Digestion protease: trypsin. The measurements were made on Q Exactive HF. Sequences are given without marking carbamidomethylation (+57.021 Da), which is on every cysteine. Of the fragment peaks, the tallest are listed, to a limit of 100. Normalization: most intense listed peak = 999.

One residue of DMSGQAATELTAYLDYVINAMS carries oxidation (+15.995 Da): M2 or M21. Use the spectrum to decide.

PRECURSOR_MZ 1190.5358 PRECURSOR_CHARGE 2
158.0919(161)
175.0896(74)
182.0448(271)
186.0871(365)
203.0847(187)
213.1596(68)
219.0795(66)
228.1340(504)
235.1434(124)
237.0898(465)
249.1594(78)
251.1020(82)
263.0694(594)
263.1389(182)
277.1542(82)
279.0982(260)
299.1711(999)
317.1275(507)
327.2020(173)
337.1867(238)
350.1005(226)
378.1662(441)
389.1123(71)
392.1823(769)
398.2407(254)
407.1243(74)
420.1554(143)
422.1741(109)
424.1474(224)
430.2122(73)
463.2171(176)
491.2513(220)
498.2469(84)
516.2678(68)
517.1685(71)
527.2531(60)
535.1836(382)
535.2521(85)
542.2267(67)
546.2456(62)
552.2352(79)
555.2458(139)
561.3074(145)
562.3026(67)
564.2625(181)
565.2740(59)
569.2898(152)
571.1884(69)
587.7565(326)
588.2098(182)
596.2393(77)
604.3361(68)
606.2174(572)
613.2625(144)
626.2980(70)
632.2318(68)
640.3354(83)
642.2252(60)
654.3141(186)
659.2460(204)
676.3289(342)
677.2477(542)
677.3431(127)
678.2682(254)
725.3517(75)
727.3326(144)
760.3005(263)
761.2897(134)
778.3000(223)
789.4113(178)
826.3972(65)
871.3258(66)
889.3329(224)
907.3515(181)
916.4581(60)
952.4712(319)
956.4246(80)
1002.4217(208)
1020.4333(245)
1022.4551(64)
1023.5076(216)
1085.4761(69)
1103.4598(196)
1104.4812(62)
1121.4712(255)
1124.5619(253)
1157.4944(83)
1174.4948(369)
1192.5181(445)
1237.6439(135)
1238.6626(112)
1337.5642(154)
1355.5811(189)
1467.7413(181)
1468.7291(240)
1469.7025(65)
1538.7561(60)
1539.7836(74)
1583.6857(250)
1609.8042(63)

Agreement with b2 at 263.0694, b6 at 606.2174 and b7 at 677.2477 is found for M2 but not for M21. The modification sits at M2, so the peptide is DM(ox)SGQAATELTAYLDYVINAMS.

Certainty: 0.99
What each peak is: 237.0898: y2; 422.1741: y4; 535.2521: y5; 263.0694: b2; 350.1005: b3; 407.1243: b4; 535.1836: b5; 606.2174: b6; 677.2477: b7; 778.3000: b8; 907.3515: b9; 1020.4333: b10; 1121.4712: b11; 1192.5181: b12; 1355.5811: b13; 1583.6857: b15; 219.0795: y2-H2O; 389.1123: b4-H2O; 517.1685: b5-H2O; 588.2098: b6-H2O; 659.2460: b7-H2O; 760.3005: b8-H2O; 761.2897: b8-NH3; 889.3329: b9-H2O; 956.4246: b10-CH4SO; 1002.4217: b10-H2O; 1103.4598: b11-H2O; 1174.4948: b12-H2O; 1337.5642: b13-H2O; 299.1711: int INA; 317.1275: int NAM; 327.2020: int VIN; 378.1662: int DYV; 392.1823: int YLD; 398.2407: int VINA; 420.1554: int M(ox)SGQ; 430.2122: int INAM; 463.2171: int AYLD; 491.2513: int LDYV; 555.2458: int YLDY